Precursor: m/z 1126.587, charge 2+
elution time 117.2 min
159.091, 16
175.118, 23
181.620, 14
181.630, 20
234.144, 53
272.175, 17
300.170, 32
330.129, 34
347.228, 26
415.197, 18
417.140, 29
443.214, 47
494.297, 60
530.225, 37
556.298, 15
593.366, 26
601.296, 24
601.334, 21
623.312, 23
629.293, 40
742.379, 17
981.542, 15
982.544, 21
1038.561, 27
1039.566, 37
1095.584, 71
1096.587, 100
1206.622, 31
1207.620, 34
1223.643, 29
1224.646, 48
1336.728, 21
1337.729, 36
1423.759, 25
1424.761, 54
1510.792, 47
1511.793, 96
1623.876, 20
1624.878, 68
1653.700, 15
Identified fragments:
  234.144 y2
  347.228 y3
  494.297 y4
  593.366 y5
  981.542 y8
  1038.561 y9
  1095.584 y10
  1223.643 y11
  1336.728 y12
  1423.759 y13
  1510.792 y14
  1623.876 y15
  300.170 b2
  415.197 b3
  530.225 b4
  629.293 b5
  742.379 b6
  1206.622 y11-NH3
  272.175 a2
  601.296 a5
  330.129 internal DDV
  417.140 internal WDD
  443.214 internal DDVL
  159.091 W immonium
  1207.620 y11-NH3+i
Proposed peptides:
1. LWDDVLSSLQGGPYQVFLSK 99%
Bonds covered: 15 of 19 | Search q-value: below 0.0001 | Measured neutral mass: 2251.159 Da

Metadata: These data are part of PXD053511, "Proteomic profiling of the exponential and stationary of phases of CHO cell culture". The sample was obtained from Cricetulus griseus. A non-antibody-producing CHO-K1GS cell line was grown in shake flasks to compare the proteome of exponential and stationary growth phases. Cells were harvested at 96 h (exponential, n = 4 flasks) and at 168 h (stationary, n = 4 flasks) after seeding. The peptides result from digestion with trypsin. Mass spectrometer Orbitrap Eclipse, fragmentation HCD.